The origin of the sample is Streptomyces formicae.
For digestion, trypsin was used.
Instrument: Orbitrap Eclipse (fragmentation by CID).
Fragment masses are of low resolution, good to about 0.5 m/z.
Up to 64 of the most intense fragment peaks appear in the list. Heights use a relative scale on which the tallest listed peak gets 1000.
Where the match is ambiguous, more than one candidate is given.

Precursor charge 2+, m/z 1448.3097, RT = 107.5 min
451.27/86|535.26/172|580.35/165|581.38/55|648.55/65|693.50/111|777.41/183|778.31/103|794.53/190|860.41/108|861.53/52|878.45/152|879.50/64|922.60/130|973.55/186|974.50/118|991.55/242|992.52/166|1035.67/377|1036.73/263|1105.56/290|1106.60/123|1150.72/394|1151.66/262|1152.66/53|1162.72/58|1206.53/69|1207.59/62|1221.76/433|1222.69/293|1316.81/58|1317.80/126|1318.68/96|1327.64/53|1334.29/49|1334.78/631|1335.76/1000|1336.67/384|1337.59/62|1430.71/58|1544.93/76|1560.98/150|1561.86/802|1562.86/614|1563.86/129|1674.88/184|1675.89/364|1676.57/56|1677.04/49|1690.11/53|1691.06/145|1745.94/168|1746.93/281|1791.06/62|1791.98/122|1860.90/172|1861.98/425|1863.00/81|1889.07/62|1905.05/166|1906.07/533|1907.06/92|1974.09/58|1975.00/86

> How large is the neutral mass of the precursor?
Evaluating 2 × (m/z − 1.00728) gives 2894.605 Da.

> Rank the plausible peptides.
(tmtpro)-DDIETINTELILADLQTIEK(tmtpro)
Assignment confidence: near certain
Alternative assignments: none

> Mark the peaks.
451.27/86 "y1"|535.26/172 "b2"|580.35/165 "y2"|581.38/55 "y2 isotope"|648.55/65 "b3"|693.50/111 "y3"|777.41/183 "b4"|778.31/103 "b4 isotope"|794.53/190 "y4"|860.41/108 "b5-H2O"|861.53/52 "b5-H2O isotope"|878.45/152 "b5"|879.50/64 "b5 isotope"|922.60/130 "y5"|973.55/186 "b6-H2O"|974.50/118 "b6-H2O isotope"|991.55/242 "b6"|992.52/166 "b6 isotope"|1035.67/377 "y6"|1036.73/263 "y6 isotope"|1105.56/290 "b7"|1106.60/123 "b7 isotope"|1150.72/394 "y7"|1151.66/262 "y7 isotope"|1152.66/53 "?"|1162.72/58 "?"|1206.53/69 "b8"|1207.59/62 "b8 isotope"|1221.76/433 "y8"|1222.69/293 "y8 isotope"|1316.81/58 "y9-H2O"|1317.80/126 "y9-NH3 or b9-H2O"|1318.68/96 "?"|1327.64/53 "?"|1334.29/49 "?"|1334.78/631 "y9"|1335.76/1000 "b9"|1336.67/384 "b9 isotope"|1337.59/62 "?"|1430.71/58 "b10-H2O"|1544.93/76 "b11-NH3"|1560.98/150 "y11"|1561.86/802 "b11"|1562.86/614 "b11 isotope"|1563.86/129 "?"|1674.88/184 "b12"|1675.89/364 "?"|1676.57/56 "?"|1677.04/49 "?"|1690.11/53 "y12"|1691.06/145 "?"|1745.94/168 "b13"|1746.93/281 "?"|1791.06/62 "y13"|1791.98/122 "?"|1860.90/172 "b14"|1861.98/425 "?"|1863.00/81 "?"|1889.07/62 "?"|1905.05/166 "y14"|1906.07/533 "?"|1907.06/92 "?"|1974.09/58 "b15"|1975.00/86 "b15 isotope"

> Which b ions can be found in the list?
b2, b3, b4, b5, b6, b7, b8, b9, b11, b12, b13, b14 and b15.

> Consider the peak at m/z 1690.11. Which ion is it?
For m/z 1690.11, the assignment is y12: the last 12 residues (ELILADLQTIEK), charge 1+.